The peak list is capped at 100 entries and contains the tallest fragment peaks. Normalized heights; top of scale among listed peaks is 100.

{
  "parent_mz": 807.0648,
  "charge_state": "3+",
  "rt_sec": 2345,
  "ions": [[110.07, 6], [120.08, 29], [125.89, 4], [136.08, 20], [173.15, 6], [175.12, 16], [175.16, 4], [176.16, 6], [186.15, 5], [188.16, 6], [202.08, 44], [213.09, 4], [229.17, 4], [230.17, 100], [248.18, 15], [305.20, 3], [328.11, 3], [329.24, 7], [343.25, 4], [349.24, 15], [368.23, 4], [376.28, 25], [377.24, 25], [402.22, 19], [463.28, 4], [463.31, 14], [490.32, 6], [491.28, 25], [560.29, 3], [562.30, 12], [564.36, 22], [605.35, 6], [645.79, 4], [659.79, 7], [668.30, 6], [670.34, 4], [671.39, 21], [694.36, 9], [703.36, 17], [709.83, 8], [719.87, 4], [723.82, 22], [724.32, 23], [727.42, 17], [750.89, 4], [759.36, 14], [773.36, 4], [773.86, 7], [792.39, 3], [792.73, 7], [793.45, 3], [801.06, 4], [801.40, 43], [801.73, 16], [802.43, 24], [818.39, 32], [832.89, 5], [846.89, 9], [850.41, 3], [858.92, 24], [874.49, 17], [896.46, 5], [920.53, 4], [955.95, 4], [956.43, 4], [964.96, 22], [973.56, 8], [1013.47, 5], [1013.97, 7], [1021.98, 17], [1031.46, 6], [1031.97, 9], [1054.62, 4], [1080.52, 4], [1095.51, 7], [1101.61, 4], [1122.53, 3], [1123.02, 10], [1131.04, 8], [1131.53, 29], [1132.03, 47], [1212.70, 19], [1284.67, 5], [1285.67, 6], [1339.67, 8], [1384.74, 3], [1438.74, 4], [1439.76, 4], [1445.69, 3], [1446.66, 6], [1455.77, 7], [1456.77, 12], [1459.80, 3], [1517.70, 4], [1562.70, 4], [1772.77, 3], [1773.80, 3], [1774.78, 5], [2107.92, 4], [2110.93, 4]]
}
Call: [+229.1629]-FNPDDYVSEQVFYTSK[+229.1629] + a sodium ion in place of a proton (+21.982 Da) (site open)
Probability: 0.90
Lower-ranked matches: n/a
Precursor neutral mass: 2418.173 Da
Peak labels:
376.28: y1
463.31: y2
564.36: y3
727.42: y4
874.49: y5
973.56: y6
1101.61: y7
1339.67: y9
670.34: y9^2+
1438.74: y10
719.87: y10^2+
801.40: y11^2+
858.92: y12^2+
964.96: y14^2+
1021.98: y15^2+
377.24: b1
491.28: b2
703.36: b4
818.39: b5
1080.52: b7
792.39: y11-H2O^2+
850.41: y12-NH3^2+
955.95: y14-H2O^2+
956.43: y14-NH3^2+
1013.47: y15-NH3^2+
349.24: a1
801.06: parent-H2O^3+
328.11: internal PDD
120.08: immonium F
136.08: immonium Y
230.17: cleaved tag
1013.97: y15-NH3^2+ isotope

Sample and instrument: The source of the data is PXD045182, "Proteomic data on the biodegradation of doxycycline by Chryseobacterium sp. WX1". This sample is of Chryseobacterium sp. P567 origin. Recorded for this sample: strain: WX1; material: cells; time: 24 h; medium: doxycycline degradation medium. Protein digestion was performed with trypsin. Acquired on Orbitrap Exploris 480 with HCD.